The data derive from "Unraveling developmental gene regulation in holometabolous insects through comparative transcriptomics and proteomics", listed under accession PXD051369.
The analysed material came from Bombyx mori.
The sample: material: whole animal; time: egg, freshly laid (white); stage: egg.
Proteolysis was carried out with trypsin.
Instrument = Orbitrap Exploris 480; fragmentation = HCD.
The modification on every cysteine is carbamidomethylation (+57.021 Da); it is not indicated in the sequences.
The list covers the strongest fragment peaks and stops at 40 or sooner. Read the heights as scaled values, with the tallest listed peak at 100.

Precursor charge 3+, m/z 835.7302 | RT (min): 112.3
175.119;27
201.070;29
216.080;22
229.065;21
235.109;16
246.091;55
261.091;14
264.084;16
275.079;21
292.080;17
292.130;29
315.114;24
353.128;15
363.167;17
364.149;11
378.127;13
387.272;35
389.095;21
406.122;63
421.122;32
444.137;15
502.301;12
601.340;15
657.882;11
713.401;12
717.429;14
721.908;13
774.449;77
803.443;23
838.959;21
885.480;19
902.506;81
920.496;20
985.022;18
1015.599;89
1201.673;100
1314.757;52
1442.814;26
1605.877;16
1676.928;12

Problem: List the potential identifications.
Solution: MNCMEYAYQLWLQGSKDIVR
Match confidence: 0.99

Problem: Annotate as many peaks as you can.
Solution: 175.119 (y1 +R), 387.272 (y3 +IV), 502.301 (y4 +D), 717.429 (y6 +SK), 774.449 (y7 +G), 902.506 (y8 +Q), 1015.599 (y9 +L), 1201.673 (y10 +W), 601.340 (y10++), 1314.757 (y11 +L), 657.882 (y11++), 1442.814 (y12 +Q), 721.908 (y12++), 1605.877 (y13 +Y), 803.443 (y13++), 1676.928 (y14 +A), 838.959 (y14++), 920.496 (y15++ +Y), 985.022 (y16++ +E), 246.091 (b2 +MN), 406.122 (b3 +C), 885.480 (y8-NH3), 713.401 (y12-NH3++), 229.065 (b2-NH3), 389.095 (b3-NH3), 378.127 (a3), 235.109 (YA internal), 261.091 (ME internal), 264.084 (CM-CO internal), 275.079 (NC internal), 292.080 (CM internal), 292.130 (YQ internal), 363.167 (AYQ internal), 364.149 (EYA internal), 421.122 (CME internal)

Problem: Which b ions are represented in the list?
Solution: b2 and b3.